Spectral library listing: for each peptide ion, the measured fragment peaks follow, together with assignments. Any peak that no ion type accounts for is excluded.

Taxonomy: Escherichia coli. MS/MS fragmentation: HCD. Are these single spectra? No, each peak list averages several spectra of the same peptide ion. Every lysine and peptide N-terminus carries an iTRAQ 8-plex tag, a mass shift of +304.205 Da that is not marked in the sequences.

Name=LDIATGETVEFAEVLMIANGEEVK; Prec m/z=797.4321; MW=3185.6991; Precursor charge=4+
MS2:
• (102.056) 324 imm E
• (104.054) 218 imm M
• (270.111) 126 int TGE-18
• (288.121) 102 int TGE
• (300.158) 128 int DIA
• (305.212) 214 tag ion
• (348.158) 149 int EFA
• (418.298) 190 b(1)
• (429.255) 75 int LMIA
• (451.319) 999 y(1)
• (550.390) 256 y(2)
• (646.410) 296 b(3)
• (679.430) 123 y(3)
• (717.448) 368 b(4)
• (818.495) 224 b(5)
• (865.493) 164 y(5)
• (875.510) 128 b(6)
• (1004.556) 176 b(7)
• (1087.596) 207 b(8)-18
• (1105.598) 171 b(8)
• (1333.710) 124 b(10)
$$$$
Probability: 0.99